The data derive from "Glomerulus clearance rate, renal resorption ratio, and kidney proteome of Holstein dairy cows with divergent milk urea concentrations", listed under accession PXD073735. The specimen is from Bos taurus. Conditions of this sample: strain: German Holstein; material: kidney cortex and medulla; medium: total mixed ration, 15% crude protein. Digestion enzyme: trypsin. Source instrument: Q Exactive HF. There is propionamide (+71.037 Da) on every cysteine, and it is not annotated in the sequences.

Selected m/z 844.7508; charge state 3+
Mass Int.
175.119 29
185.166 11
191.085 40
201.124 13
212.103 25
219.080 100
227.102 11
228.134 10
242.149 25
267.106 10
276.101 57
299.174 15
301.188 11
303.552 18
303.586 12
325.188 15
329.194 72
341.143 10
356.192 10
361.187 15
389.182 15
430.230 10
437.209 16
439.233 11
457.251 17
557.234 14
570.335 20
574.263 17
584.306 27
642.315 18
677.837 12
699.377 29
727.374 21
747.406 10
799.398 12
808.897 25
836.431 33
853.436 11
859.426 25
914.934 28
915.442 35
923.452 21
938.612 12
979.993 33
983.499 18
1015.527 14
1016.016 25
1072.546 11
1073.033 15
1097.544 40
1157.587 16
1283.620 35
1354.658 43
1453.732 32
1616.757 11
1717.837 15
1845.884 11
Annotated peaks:
219.080  b2+
329.194  y3+
276.101  b3+
1354.658  y11+
1097.544  y9+
191.085  a2+
915.442  y15-NH3++ M+1
1283.620  y10+
836.431  y7+
979.993  y16++
1453.732  y12+
175.119  y1+
699.377  y6+
914.934  y15-NH3++
212.103  b3-CH4SO+
859.426  y14++
808.897  y13++
242.149  int IQ
727.374  y12++
923.452  y15++
570.335  y5+
642.315  y10++
983.499  y8+
457.251  y4+
574.263  b6+
1157.587  y20++
325.188  b4-CH4SO+
1717.837  y14+
361.187  a4+
389.182  b4+
557.234  b6-NH3+
1015.527  y17++
677.837  y11++
1845.884  y15+
1072.546  y18++
356.192  int AGLN
267.106  int HE
228.134  int LN
Plausible peptides:
* M(+15.99)AGLNAIQTYVAWNFHELQPGR, probability 99%
Modifications: oxidation on M1 | Molecular formula: C114H170N32O32S | Calculated mass: 2531.2380 Da | Precursor mass error: -2.9 ppm | Matched intensity: 79% | Bond coverage: 19 of 21 | From protein: Beta-galactosidase (GLB1, Q58D55) | Residues: 73-94 | Observed mass: 2531.231 Da | Residues the ladder does not order: M1-A2, P20-G21